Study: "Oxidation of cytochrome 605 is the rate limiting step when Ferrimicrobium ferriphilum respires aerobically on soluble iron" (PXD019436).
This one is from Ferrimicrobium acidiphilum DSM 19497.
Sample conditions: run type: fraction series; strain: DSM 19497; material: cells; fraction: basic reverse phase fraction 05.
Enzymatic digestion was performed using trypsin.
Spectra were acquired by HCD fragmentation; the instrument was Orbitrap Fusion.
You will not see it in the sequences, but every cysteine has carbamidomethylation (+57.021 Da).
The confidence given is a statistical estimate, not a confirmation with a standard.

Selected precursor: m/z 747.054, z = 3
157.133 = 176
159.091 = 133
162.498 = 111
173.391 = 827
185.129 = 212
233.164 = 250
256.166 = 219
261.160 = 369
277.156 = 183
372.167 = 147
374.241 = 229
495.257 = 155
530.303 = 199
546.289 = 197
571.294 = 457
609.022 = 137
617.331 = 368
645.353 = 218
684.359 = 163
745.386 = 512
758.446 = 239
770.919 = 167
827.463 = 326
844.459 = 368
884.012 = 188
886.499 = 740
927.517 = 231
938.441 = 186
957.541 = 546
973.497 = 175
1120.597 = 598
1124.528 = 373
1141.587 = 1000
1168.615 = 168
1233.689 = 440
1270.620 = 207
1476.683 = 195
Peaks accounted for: y(10) 1141.587, y(6) 745.386, y(10)++ 571.294, y(5) 617.331, y(7) 844.459, b(3) 256.166, b(2) 185.129, y(11) 1270.620, y(4) 546.289, a(2) 157.133, y(8) 973.497, b(7) 684.359
Best hit: AIAIDEAVSVEPAEVQAEIER [99%]
Modified residues: none
Formula: C96H159N25O36
Share of listed intensity explained: 36%
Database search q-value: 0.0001
Source protein: Trigger factor (tig, A0A0D8FY46)
Likely interfering peptide: FLLYAGAIAEAGAVK, 2+, precursor 747.42. Ions: b(2) 261.160, y(4) 374.241, y(8) 758.446, y(10) 886.499, y(11) 957.541, y(12) 1120.597, y(13) 1233.689